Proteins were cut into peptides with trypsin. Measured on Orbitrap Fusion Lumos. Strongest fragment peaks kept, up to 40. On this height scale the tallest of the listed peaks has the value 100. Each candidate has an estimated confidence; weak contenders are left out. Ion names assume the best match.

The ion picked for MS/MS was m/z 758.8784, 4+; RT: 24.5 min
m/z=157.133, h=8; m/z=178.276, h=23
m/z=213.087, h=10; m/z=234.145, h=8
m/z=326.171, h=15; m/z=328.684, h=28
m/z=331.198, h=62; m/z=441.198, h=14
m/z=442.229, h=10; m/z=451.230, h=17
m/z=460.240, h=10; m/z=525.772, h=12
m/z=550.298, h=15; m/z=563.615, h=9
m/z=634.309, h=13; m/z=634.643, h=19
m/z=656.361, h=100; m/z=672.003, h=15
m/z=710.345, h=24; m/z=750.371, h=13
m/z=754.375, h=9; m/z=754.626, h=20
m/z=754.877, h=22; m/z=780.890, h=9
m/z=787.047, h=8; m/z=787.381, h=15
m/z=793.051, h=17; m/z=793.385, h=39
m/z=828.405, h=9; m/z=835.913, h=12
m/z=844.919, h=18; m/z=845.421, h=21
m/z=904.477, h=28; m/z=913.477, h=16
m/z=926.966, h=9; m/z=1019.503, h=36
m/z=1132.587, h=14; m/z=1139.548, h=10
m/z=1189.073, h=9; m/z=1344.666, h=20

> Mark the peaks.
157.133: a2; 213.087: PD internal; 234.145: y2; 326.171: PDL internal; 328.684: y6^2; 331.198: y3; 441.198: PDLD internal; 442.229: y4-18; 451.230: b4; 460.240: y4; 525.772: b9^2; 550.298: b5; 563.615: b14^3; 634.309: b16^3; 634.643: b16^3 iso1; 656.361: y6; 672.003: b17^3; 710.345: b18^3; 754.375: parent-18^4; 754.626: parent-17^4; 754.877: parent-17^4 iso1; 780.890: b13^2; 793.051: b20^3; 793.385: b20^3 iso1; 828.405: y21^3; 835.913: b14-18^2; 844.919: b14^2; 845.421: b14^2 iso1; 904.477: y8; 913.477: b8; 1019.503: y9; 1132.587: y10; 1189.073: b20^2; 1344.666: y12

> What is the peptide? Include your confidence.
1. LAEHVTYVHMHNKQPDLDFTPVEPSK, 99%